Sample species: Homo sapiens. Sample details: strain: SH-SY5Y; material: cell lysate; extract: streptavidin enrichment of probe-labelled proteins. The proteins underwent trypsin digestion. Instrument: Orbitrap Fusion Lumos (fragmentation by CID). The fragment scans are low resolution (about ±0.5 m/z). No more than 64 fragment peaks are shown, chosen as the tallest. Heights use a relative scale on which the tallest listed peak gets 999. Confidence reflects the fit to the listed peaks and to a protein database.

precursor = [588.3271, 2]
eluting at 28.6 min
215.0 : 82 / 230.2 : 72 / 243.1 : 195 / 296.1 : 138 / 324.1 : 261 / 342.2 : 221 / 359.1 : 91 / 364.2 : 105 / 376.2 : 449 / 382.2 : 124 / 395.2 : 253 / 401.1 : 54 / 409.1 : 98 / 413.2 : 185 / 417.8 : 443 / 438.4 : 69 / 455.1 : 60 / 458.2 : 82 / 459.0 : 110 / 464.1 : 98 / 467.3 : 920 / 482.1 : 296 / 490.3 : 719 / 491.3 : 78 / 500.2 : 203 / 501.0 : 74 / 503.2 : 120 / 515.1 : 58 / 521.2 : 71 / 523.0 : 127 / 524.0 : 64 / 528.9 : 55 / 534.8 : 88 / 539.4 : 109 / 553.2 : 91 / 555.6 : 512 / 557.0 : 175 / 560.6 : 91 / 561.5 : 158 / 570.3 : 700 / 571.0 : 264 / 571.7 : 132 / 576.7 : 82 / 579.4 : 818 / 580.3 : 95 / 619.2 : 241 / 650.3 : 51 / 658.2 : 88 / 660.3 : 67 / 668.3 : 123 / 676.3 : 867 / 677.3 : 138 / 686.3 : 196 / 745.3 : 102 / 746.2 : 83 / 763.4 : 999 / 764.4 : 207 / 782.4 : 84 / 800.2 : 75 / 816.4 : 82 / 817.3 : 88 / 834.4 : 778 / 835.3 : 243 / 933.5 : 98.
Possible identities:
#1 ELVASGENK[TMT6plex] | 99%
PTMs: a TMT 6/10/11-plex tag on K9
Calculated mass: 1174.6397 Da
Error: -0.0 ppm
Backbone bonds with an ion: 7 of 8
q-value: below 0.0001
Source protein: Glutaminase kidney isoform, mitochondrial (GLS, O94925)
Protein positions: 122-130
Taxon: Homo sapiens
Explained peaks: a2 at 215.0 | b2 at 243.1 | b3-H2O at 324.1 | b3 at 342.2 | y1 at 376.2 | y5++ at 382.2 | b4-H2O at 395.2 | b4 at 413.2 | y6++ at 417.8 | y7++ at 467.3 | b5-H2O at 482.1 | y2 at 490.3 | y2 13C at 491.3 | b5 at 500.2 | b5 13C at 501.0 | precursor-H2O++ at 579.4 | y3 at 619.2 | b7-H2O at 668.3 | y4 at 676.3 | y4 13C at 677.3 | b7 at 686.3 | y5 at 763.4 | y5 13C at 764.4 | b8-H2O at 782.4 | b8 at 800.2 | y6-H2O at 816.4 | y6 at 834.4 | y6 13C at 835.3 | y7 at 933.5